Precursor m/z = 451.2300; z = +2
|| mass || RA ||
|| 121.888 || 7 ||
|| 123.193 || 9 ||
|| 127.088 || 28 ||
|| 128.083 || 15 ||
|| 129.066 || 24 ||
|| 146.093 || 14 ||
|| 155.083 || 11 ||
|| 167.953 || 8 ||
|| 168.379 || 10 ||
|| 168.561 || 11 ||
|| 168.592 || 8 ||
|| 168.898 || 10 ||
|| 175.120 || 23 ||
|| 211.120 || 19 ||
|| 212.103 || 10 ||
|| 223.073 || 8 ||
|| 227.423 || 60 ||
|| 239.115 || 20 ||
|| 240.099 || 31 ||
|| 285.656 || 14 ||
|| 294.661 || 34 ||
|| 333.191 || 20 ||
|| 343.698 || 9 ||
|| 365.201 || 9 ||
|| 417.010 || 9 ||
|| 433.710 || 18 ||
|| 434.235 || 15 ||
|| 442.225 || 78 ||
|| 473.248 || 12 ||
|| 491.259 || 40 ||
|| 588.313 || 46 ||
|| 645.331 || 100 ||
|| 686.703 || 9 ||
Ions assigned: y7 645.331 | precursor-H2O²⁺ 442.225 | y6 588.313 | y5 491.259 | y6²⁺ 294.661 | b2-NH3 240.099 | GP-CO internal 127.088 | y1 175.120 | y3 333.191 | b2-H2O 239.115 | y4 434.235 | y6-H2O²⁺ 285.656 | y5-H2O 473.248 | GP internal 155.083 | GPG internal 212.103
Leading candidate: QQGPGTGTR
Confidence in the match: 0.99
Precursor error: +4.5 ppm
Species: Homo sapiens
Observed mass: 900.445 Da
Residues whose order the peaks leave open: G7-T8

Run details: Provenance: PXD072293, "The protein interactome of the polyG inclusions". Organism of origin: Homo sapiens. HEK293T nuclei treated with DNase/RNase, washed with 2 M NaCl and 4% sarcosyl, ultracentrifuged to an insoluble inclusion fraction; trypsin digestion; label-free LC-MS/MS. Conditions of this sample: strain: HEK293T; material: cells; genotype: nuclear polyG-EGFP overexpression; treatment: transfection with polyG-EGFP plasmid; time: 48 hours post transfection; extract: purified sarcosyl-insoluble inclusion fraction. Protease for the digest: trypsin. Fragment spectra were generated by HCD and measured on timsTOF Pro.